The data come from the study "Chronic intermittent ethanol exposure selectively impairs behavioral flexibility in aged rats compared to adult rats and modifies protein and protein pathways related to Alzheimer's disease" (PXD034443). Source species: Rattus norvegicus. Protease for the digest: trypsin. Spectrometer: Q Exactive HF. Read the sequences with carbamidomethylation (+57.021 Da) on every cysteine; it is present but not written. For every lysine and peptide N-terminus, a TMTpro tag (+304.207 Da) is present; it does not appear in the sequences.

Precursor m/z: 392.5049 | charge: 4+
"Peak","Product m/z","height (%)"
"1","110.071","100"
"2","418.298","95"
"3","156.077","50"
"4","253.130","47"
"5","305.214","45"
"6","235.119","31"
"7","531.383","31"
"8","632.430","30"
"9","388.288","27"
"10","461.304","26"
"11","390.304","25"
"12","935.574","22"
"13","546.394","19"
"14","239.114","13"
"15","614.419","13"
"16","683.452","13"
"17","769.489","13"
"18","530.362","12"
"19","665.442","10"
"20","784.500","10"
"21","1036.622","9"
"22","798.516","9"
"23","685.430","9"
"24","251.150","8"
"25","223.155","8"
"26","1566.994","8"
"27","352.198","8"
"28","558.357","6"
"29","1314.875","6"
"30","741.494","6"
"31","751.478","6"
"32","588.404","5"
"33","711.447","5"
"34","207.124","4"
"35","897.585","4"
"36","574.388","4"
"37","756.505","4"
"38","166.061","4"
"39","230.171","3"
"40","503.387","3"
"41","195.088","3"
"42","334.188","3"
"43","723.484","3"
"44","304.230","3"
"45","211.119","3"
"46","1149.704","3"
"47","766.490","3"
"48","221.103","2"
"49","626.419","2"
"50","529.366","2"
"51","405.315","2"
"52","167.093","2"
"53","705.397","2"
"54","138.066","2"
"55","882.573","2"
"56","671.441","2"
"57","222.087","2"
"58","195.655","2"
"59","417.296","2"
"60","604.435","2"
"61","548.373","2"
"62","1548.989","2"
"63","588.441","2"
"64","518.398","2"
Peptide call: LITHLKPH (0.99)
Error: +0.1 ppm | Backbone bonds with an ion: 7 of 7 | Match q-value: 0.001 | Neutral mass: 1565.990 Da
Peak assignments:
110.071: H immonium
138.066: y1-H2O
156.077: y1
211.119: int TH-CO
221.103: int TH-H2O
223.155: int HL-CO
235.119: y2-H2O
239.114: int TH
251.150: int HL
253.130: y2
305.214: whole tag
334.188: int ITH-H2O
352.198: int ITH
390.304: a1
418.298: b1
503.387: a2
518.398: int LK-CO
530.362: int KP
531.383: b2
546.394: int LK
604.435: a3
614.419: b3-H2O
632.430: b3
683.452: int HLK
685.430: y3
741.494: a4
751.478: b4-H2O
769.489: b4
784.500: int THLK
798.516: y4
882.573: b5
935.574: y5
1036.622: y6
1149.704: y7
1314.875: b6
1566.994: parent